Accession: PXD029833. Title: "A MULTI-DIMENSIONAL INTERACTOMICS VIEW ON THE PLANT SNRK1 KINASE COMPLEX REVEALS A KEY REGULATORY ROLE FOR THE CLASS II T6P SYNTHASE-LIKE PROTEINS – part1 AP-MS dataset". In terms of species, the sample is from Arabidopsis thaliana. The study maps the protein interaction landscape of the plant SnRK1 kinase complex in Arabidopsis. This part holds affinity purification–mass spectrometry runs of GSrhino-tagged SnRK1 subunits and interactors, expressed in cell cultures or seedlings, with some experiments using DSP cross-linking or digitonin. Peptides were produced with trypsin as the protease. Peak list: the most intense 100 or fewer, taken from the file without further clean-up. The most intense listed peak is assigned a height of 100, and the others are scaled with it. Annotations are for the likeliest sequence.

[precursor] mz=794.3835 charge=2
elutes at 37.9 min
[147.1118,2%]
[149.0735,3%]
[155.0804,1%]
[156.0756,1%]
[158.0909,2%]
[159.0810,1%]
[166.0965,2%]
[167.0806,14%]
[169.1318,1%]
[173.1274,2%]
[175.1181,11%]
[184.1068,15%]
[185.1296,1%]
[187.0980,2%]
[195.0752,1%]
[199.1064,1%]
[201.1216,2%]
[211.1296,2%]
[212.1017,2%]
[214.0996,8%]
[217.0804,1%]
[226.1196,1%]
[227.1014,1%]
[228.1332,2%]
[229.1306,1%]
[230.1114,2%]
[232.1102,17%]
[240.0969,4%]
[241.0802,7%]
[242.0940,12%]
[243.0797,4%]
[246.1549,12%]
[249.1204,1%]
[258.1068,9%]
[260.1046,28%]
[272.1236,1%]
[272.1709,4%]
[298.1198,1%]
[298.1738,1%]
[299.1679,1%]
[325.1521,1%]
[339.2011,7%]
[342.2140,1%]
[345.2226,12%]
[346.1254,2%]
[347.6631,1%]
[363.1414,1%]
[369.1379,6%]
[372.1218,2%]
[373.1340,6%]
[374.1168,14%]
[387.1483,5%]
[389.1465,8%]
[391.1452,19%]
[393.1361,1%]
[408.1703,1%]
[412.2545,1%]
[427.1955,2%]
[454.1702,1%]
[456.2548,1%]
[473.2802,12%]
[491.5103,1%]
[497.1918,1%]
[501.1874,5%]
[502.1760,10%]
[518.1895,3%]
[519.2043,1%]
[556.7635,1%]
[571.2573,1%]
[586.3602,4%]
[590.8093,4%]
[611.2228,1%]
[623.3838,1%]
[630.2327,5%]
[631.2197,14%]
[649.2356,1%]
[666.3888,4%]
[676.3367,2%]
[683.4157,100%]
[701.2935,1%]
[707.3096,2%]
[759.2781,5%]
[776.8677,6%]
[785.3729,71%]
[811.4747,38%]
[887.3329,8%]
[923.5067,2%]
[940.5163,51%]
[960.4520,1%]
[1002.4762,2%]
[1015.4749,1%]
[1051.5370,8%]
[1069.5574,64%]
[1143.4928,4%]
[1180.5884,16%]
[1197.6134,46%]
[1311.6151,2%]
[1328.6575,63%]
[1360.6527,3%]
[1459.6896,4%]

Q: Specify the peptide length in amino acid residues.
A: It has 13 residues.

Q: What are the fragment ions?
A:
m/z 175.1181: y1 +R
m/z 246.1549: y2 +A
m/z 345.2226: y3 +V
m/z 473.2802: y4 +Q
m/z 586.3602: y5 +L
m/z 683.4157: y6 +P
m/z 342.2140: y6²⁺
m/z 811.4747: y7 +Q
m/z 940.5163: y8 +E
m/z 1069.5574: y9 +E
m/z 1197.6134: y10 +Q
m/z 1328.6575: y11 +M
m/z 1459.6896: y12 +M
m/z 260.1046: b2 +QM
m/z 391.1452: b3 +M
m/z 519.2043: b4 +Q
m/z 158.0909: y1-NH3
m/z 229.1306: y2-NH3
m/z 456.2548: y4-NH3
m/z 666.3888: y6-NH3
m/z 1180.5884: y10-NH3
m/z 242.0940: b2-H2O
m/z 243.0797: b2-NH3
m/z 373.1340: b3-H2O
m/z 374.1168: b3-NH3
m/z 501.1874: b4-H2O
m/z 502.1760: b4-NH3
m/z 630.2327: b5-H2O
m/z 631.2197: b5-NH3
m/z 759.2781: b6-H2O
m/z 887.3329: b7-H2O
m/z 232.1102: a2
m/z 785.3729: precursor-H2O²⁺
m/z 226.1196: internal QP
m/z 228.1332: internal QV
m/z 230.1114: internal QE-CO
m/z 240.0969: internal QE-H2O
m/z 258.1068: internal QE
m/z 299.1679: internal QVA
m/z 339.2011: internal QPL
m/z 369.1379: internal QEE-H2O
m/z 387.1483: internal QEE
m/z 389.1465: internal MQE
m/z 412.2545: internal LQVA
m/z 518.1895: internal MQEE

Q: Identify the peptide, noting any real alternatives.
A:
1) QMMQEEQPLQVAR (prob. 99%)

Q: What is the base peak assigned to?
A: m/z 683.4157: y6, the last 6 residues (PLQVAR), charge 1+.